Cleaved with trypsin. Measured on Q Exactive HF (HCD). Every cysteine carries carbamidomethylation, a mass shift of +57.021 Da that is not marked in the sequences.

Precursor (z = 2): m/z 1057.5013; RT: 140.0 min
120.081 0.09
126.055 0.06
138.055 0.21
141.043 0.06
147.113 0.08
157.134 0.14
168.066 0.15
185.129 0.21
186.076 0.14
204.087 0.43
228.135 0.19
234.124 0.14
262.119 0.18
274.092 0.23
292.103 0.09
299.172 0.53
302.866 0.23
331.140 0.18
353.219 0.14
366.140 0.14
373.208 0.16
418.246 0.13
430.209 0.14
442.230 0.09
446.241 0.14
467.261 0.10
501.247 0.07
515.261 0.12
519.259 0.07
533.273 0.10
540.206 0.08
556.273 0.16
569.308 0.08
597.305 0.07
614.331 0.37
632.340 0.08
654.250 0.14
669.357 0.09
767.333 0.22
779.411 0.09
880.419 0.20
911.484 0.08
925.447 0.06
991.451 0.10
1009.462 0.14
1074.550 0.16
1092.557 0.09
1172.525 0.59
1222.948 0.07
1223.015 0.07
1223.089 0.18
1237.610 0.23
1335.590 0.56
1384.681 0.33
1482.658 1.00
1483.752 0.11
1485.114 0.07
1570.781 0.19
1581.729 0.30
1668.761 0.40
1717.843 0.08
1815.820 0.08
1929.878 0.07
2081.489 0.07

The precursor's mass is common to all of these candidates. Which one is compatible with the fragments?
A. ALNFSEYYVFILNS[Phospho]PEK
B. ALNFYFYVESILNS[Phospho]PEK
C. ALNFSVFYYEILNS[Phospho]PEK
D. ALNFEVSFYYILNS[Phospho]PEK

C, which is ALNFSVFYYEILNS[Phospho]PEK. Matched fragment ions of the b and y series: 14 for A, 12 for B, 20 for C and 12 for D.

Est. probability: 0.99
Identified fragments: y1+ (147.113); y3+ (373.208); y4+ (540.206); y5+ (654.250); y6+ (767.333); y7+ (880.419); y8+ (1009.462); y9+ (1172.525); y10+ (1335.590); y11+ (1482.658); y12+ (1581.729); y13+ (1668.761); y14+ (1815.820); y15+ (1929.878); b2+ (185.129); b3+ (299.172); b4+ (446.241); b5+ (533.273); b6+ (632.340); b7+ (779.411); y4-H3PO4+ (442.230); y5-H3PO4+ (556.273); y6-H3PO4+ (669.357); y8-H3PO4+ (911.484); y8-H2O+ (991.451); y9-H3PO4+ (1074.550); y10-H3PO4+ (1237.610); y11-H3PO4+ (1384.681); y12-H3PO4+ (1483.752); y13-H3PO4+ (1570.781); y14-H3PO4+ (1717.843); b5-H2O+ (515.261); b6-H2O+ (614.331); b8-NH3+ (925.447); a2+ (157.134); a4+ (418.246); internal LN (228.135); internal NF-CO (234.124); internal NF (262.119); imm(F) (120.081)